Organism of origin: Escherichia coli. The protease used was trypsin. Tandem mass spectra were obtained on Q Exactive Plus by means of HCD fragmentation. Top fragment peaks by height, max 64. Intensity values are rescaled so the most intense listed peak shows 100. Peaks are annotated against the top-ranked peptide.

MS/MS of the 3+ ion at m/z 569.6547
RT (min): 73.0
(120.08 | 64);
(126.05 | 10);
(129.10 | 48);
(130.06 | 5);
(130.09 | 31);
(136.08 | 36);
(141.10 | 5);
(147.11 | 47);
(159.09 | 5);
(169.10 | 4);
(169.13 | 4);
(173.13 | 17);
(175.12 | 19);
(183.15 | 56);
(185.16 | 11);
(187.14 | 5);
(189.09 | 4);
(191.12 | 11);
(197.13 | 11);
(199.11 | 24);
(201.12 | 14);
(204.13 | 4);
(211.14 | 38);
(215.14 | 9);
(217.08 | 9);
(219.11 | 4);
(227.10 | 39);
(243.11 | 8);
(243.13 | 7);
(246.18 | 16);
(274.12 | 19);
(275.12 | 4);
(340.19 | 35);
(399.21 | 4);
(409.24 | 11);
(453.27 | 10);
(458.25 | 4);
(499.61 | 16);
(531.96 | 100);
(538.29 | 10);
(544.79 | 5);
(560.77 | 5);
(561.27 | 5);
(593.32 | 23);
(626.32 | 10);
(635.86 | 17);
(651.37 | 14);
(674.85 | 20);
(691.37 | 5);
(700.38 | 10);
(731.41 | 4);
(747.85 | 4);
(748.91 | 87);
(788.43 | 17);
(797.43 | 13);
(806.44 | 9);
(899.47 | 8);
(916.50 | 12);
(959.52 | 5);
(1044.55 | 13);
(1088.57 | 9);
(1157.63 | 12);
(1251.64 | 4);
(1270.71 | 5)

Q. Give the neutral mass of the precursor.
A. Taking the proton mass 1.00728 off the m/z and then multiplying by 3 gives 1705.942 Da.

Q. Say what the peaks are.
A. 147.11 [y1 +K], 246.18 [y2 +V], 409.24 [y3 +Y], 538.29 [y4 +E], 651.37 [y5 +L], 788.43 [y6 +H], 916.50 [y7 +Q], 1044.55 [y8 +Q], 1157.63 [y9 +L], 1270.71 [y10 +L], 635.86 [y10^2+], 700.38 [y11^2+ +E], 748.91 [y12^2+ +P], 499.61 [y12^3+], 797.43 [y13^2+ +P], 531.96 [y13^3+], 211.14 [b2 +IP], 129.10 [y1-18], 130.09 [y1-17], 899.47 [y7-17], 691.37 [y11-18^2+], 183.15 [a2], 199.11 [int PE-28], 215.14 [int EL-28], 227.10 [int PE], 243.13 [int EL], 340.19 [int PEL], 453.27 [int PELL], 136.08 [immonium Y]

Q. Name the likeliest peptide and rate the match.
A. IPPELLQQHLEYVK
Estimated confidence: 0.99